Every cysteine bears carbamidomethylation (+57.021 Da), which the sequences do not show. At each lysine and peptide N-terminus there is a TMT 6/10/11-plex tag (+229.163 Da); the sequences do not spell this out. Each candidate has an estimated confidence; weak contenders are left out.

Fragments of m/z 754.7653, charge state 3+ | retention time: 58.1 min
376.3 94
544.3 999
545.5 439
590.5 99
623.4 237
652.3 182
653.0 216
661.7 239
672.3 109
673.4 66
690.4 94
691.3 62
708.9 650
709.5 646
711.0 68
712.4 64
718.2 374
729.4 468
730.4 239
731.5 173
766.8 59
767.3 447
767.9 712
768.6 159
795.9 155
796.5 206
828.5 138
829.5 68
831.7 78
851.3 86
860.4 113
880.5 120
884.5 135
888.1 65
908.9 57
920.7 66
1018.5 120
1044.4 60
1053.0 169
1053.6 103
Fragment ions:
- y1, 376.3
- y3, 544.3
- y3 isotope, 545.5
- b10-H2O 2+, 652.3
- b10 2+, 661.7
- y4 or y11 2+, 672.3
- b4, 690.4
- b11-H2O 2+, 708.9
- y5-NH3, 712.4
- b11 2+, 718.2
- y5, 729.4
- y5 isotope, 730.4
- b12 2+, 767.9
- b13 2+, 795.9
- y6, 828.5
- y6 isotope, 829.5
Best hit: IIAYTQDGETLVGQPAK
Reliability: 0.90
Modifications: only the fixed ones; Formula: C96[13C]8H170N22[15N]2O31; Calculated mass: 2261.2673 Da; Matched intensity: 58%; Cleavages seen: 7 of 16; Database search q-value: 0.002; Protein match: Chaperone protein DnaK (dnaK, P0A6Z0); Location: 39-55; Specificity: one end was not made by the enzyme; Residues whose order the peaks leave open: I1-Y4, T5-T10, P15-A16

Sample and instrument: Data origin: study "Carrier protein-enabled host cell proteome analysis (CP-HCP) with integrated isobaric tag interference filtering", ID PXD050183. This one is from Escherichia coli. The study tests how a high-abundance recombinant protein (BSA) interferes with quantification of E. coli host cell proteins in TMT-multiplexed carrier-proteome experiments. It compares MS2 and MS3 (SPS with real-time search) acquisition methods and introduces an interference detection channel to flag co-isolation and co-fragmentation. Experimental condition: strain: DH5-alpha; material: cell lysate digest; medium: LB broth. Protease for the digest: trypsin. Instrument: Orbitrap Fusion; fragmentation: CID. Low-resolution MS/MS; allow 0.5 m/z on fragment masses.